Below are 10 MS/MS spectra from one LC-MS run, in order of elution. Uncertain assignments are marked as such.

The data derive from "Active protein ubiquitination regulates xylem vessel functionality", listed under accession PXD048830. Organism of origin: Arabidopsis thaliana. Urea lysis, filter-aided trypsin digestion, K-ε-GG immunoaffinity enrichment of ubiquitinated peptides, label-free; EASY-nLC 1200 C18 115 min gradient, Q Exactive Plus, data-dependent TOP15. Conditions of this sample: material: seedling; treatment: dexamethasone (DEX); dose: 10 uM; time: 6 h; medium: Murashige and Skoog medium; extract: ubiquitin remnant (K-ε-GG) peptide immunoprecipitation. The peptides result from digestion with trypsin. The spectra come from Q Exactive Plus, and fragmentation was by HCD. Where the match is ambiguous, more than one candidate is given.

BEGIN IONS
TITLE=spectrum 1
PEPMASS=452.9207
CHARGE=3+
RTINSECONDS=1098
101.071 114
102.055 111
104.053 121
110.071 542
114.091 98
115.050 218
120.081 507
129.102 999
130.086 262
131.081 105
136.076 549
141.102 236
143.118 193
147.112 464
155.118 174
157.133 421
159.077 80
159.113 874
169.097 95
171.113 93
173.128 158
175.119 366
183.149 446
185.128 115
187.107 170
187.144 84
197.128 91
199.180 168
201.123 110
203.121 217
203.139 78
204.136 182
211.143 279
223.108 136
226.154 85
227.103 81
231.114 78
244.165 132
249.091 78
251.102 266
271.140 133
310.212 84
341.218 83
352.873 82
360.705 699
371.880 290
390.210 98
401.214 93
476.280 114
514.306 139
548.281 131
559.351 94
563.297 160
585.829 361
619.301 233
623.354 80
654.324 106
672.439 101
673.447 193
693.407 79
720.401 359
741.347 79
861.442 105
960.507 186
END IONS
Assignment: SVPIVK(+114.04)GGEQTK, 80%
Explained peaks: y1 147.112; y6 619.301; y7 861.442; y8 960.507; y10(2+) 585.829; b2 187.107; y1-H2O 129.102; y1-NH3 130.086; b2-H2O 169.097; a2 159.113; int(VPI) 310.212; imm. Q 101.071; imm. E 102.055

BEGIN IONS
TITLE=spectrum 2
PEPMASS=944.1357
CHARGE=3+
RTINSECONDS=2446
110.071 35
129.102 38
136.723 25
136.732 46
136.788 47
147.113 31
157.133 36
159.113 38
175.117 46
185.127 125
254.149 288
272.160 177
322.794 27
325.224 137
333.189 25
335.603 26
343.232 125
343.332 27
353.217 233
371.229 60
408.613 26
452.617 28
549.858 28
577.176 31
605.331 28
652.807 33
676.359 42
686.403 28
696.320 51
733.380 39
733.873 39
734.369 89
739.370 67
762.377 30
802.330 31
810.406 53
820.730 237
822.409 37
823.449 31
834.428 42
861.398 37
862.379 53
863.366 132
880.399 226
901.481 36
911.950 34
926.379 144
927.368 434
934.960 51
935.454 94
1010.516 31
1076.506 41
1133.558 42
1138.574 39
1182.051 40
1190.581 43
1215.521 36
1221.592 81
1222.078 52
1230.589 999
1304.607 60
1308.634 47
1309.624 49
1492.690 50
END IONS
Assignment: LASVPSGGGGGVAVASATSGGGGGGGASAAESK(+114.04)K, 80% / LASVPSGGGGGVAVASATSGGGGGGGASAAESKK(+114.04), 5%
Explained peaks under the best match: y1 147.113; y4 605.331; y5 676.359; y7 834.428; y12 1133.558; y13 1190.581; y15 1304.607; y15(2+) 652.807; y16(2+) 696.320; y17 1492.690; y20(2+) 861.398; y29(2+) 1182.051; y30(2+) 1230.589; b2 185.127; b3 272.160; b4 371.229; b13 1010.516; y1-H2O 129.102; y30-H2O(2+) 1221.592; y30-NH3(2+) 1222.078; b3-H2O 254.149; b4-H2O 353.217; b11-H2O 822.409; a2 157.133; a4 343.232

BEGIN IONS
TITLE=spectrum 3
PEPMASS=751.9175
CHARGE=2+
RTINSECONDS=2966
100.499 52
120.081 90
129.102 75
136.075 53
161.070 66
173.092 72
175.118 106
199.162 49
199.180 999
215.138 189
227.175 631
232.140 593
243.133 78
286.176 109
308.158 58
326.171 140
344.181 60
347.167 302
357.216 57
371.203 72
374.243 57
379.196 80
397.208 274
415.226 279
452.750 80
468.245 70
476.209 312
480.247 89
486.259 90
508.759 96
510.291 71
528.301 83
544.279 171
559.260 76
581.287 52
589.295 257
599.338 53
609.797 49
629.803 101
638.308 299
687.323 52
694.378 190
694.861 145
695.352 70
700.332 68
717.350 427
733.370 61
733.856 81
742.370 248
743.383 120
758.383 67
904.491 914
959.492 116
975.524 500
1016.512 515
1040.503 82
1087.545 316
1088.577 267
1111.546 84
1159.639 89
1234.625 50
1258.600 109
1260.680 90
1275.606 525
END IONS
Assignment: EITALAPSSMK(+114.04)IK, 80% / EITALAPSSMKIK(+114.04), 5%
Explained peaks under the best match: y7 904.491; y7(2+) 452.750; y8 975.524; y10 1159.639; y11 1260.680; b2 243.133; b3 344.181; b5 528.301; b6 599.338; y1-H2O 129.102; b3-H2O 326.171; b4-H2O 397.208; b5-H2O 510.291; a2 215.138; int(ITA) 286.176; int(PSSMK(+114.04)I) 758.383

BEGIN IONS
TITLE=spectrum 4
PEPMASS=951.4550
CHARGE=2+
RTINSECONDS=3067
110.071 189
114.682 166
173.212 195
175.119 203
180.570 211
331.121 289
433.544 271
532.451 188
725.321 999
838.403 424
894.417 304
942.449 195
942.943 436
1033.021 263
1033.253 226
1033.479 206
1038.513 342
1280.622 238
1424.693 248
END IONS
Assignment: TDNFGSK(+114.04)SLIGEGSYGR, 90%
Error: +2.1 ppm
Matched intensity: 56%
Cleavages seen: 6 of 16
Explained peaks: y1 175.119; y7 725.321; y8 838.403; y10 1038.513; y13 1424.693; b3 331.121; prec-H2O(2+) 942.449; prec-NH3(2+) 942.943

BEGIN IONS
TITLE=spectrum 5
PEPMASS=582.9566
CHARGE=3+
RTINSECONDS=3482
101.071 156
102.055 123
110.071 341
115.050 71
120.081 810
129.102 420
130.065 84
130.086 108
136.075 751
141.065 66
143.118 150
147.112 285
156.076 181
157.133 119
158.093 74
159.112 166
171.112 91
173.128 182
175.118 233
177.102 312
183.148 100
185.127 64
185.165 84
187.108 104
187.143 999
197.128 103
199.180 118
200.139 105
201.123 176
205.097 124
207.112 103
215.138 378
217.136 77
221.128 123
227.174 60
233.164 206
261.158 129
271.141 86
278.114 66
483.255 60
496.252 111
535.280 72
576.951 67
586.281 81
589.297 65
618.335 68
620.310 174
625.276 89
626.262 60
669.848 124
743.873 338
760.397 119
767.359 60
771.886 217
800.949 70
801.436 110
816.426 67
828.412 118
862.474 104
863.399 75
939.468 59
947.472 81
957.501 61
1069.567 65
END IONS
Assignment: GFGFVTFKDEK(+114.04)AMR, 85%
Error: -4.5 ppm
Matched intensity: 23%
Cleavages seen: 6 of 13
Explained peaks: y1 175.118; y6 863.399; y7(2+) 496.252; y9(2+) 620.310; y10(2+) 669.848; y12(2+) 771.886; b2 205.097; y1-NH3 158.093; a2 177.102; prec-H2O(3+) 576.951; imm. E 102.055; imm. F 120.081

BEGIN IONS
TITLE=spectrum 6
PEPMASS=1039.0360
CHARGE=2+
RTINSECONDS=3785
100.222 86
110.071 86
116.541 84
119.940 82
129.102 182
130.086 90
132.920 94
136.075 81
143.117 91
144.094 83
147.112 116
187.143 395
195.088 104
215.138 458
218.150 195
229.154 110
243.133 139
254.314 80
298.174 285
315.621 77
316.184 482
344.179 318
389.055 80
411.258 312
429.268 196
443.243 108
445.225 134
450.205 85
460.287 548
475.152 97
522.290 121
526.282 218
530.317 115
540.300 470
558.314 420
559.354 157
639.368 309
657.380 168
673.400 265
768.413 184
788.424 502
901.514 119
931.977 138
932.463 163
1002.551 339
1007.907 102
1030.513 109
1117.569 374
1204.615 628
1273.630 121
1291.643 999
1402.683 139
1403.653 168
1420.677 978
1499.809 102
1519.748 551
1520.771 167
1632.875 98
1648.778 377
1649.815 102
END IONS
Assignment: TITLEVESSDTIDNVK(+114.04)AK, 99%
Error: -0.6 ppm
Matched intensity: 81%
Cleavages seen: 16 of 17
Explained peaks: y1 147.112; y2 218.150; y3 460.287; y4 559.354; y5 673.400; y6 788.424; y7 901.514; y8 1002.551; y9 1117.569; y10 1204.615; y11 1291.643; y12 1420.677; y13 1519.748; y14 1648.778; y16(2+) 931.977; b2 215.138; b3 316.184; b4 429.268; b5 558.314; b6 657.380; y1-H2O 129.102; y1-NH3 130.086; y11-H2O 1273.630; y12-H2O 1402.683; y12-NH3 1403.653; b3-H2O 298.174; b4-H2O 411.258; b5-H2O 540.300; b6-H2O 639.368; b7-H2O 768.413; a2 187.143; a5 530.317; prec-NH3(2+) 1030.513; int(LE) 243.133; int(TLE) 344.179

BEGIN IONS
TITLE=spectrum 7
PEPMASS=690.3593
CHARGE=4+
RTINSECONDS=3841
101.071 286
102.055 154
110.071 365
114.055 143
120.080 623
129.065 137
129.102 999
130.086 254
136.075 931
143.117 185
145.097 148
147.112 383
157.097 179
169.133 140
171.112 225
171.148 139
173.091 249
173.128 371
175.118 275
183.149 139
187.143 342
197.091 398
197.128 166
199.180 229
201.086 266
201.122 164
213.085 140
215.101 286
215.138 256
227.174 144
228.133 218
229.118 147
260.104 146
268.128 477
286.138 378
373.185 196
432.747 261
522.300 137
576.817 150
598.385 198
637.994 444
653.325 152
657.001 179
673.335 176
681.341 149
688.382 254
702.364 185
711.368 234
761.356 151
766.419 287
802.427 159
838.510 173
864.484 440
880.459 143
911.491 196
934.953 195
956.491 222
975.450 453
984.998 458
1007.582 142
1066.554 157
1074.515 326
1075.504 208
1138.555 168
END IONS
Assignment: K(+114.04)VVISAPSKDAPMFVVGVNEHEYK, 30% / KVVISAPSK(+114.04)DAPMFVVGVNEHEYK, 10%
Explained peaks under the best match: y1 147.112; y8 975.450; y9 1074.515; y1-H2O 129.102; y1-NH3 130.086; b9-NH3 1007.582; b13-NH3(2+) 711.368; imm. E 102.055; imm. H 110.071; imm. F 120.080; imm. Y 136.075

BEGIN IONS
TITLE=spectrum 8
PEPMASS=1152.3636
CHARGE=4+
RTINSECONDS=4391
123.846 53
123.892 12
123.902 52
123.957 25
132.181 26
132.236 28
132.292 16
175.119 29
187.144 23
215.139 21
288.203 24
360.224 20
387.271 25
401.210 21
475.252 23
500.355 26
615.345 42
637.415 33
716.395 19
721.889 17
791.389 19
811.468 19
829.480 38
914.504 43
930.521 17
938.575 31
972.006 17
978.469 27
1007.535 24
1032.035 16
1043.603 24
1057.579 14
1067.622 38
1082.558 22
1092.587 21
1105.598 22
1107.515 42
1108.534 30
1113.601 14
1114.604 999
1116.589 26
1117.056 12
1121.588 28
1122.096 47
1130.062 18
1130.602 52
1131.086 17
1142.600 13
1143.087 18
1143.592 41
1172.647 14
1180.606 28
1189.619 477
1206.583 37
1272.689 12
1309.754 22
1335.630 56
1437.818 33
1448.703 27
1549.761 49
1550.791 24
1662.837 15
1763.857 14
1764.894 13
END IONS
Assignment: EGIPPDQQWLIFAGKQLEDGRTLADYNIQK(+114.04)ESTLHLVLR, 90%
Error: +5.9 ppm
Matched intensity: 46%
Cleavages seen: 13 of 38
Explained peaks: y1 175.119; y2 288.203; y3 387.271; y4 500.355; y5 637.415; y8 938.575; y9 1067.622; y10 1309.754; y11 1437.818; y14(2+) 914.504; y15(2+) 972.006; y16(2+) 1007.535; y18(2+) 1114.604; b30(3+) 1180.606; y18-H2O(2+) 1105.598; int(TL-CO) 187.144; int(TL) 215.139

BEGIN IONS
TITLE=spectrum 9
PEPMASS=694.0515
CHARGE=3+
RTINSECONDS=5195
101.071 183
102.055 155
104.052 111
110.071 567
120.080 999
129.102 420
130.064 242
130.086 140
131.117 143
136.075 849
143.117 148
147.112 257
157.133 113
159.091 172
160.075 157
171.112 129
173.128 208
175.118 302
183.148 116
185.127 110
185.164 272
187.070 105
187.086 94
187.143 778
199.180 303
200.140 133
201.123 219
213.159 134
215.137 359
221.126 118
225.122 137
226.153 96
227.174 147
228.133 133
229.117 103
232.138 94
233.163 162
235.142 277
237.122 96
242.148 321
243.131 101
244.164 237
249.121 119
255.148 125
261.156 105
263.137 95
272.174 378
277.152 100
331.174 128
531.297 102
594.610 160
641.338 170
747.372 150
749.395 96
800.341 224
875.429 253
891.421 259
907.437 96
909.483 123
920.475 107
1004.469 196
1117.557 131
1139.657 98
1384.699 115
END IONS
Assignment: IQLLDLPGIIEGASEGK(+114.04)GR, 90%
Error: +0.1 ppm
Matched intensity: 17%
Cleavages seen: 10 of 18
Explained peaks: y1 175.118; y2 232.138; y4 531.297; y6 747.372; y8 875.429; y9 1004.469; y10 1117.557; y13 1384.699; y14(2+) 749.395; b2 242.148; b2-NH3 225.122; imm. Q 101.071; imm. E 102.055

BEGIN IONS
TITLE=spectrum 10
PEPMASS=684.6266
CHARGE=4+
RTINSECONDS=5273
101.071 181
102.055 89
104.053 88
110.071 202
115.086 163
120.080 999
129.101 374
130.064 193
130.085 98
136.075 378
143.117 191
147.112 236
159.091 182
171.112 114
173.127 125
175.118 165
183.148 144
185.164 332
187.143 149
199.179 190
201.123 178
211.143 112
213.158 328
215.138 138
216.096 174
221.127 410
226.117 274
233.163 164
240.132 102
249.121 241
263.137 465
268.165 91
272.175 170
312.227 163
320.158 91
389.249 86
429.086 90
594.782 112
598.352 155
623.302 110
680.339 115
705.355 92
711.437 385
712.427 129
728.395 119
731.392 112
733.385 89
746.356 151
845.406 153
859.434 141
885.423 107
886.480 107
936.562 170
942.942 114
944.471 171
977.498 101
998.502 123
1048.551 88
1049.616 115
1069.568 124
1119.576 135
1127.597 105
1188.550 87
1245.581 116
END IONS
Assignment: KLQDILPQIISQLGPDNMDNLK(+114.04)K, 90%
Error: +3.1 ppm
Matched intensity: 24%
Cleavages seen: 9 of 22
Explained peaks: y1 147.112; y2 389.249; y5 731.392; y9 1188.550; y9(2+) 594.782; y10 1245.581; y10(2+) 623.302; y18(2+) 1069.568; b5 598.352; b6 711.437; b8 936.562; b9 1049.616; y1-H2O 129.101; y1-NH3 130.085; y6-NH3 845.406; imm. Q 101.071; imm. M 104.053